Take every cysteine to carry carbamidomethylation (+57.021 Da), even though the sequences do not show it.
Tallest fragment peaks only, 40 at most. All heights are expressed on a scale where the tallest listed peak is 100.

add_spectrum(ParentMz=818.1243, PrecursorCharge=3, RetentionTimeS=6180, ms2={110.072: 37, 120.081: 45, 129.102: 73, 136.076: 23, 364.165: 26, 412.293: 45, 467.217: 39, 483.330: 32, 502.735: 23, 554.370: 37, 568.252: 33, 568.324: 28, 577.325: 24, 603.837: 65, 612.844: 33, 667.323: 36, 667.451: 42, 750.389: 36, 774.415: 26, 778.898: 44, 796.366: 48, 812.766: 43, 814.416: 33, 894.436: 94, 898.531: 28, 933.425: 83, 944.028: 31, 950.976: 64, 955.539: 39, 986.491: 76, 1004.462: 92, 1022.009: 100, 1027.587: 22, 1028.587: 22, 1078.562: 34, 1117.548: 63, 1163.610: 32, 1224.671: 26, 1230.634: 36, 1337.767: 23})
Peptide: KVSLVLEQMQPLGALAGQAELTR
Reliability: toss-up, 60%
Other contenders: n/a
Ion assignments: 774.415 is y_7, 1028.587 is b_9
Probable second peptide in the scan: KGLIAAICAGPTALLAHEVGFGCK, charge 3, m/z 818.77; its peaks: 364.165 is y_3, 412.293 is b_4, 483.330 is b_5, 554.370 is b_6, 568.252 is y_5, 667.323 is y_6, 667.451 is b_7, 796.366 is y_7, 933.425 is y_8, 955.539 is b_10, 1004.462 is y_9, 1117.548 is y_10, 1224.671 is b_13, 1230.634 is y_11, 1337.767 is b_14

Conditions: Species of origin: Mus musculus. Conditions of this sample: genotype: wild type; health: healthy. Proteins were cut into peptides with trypsin. Spectra were acquired by HCD fragmentation; the instrument was Q Exactive HF-X.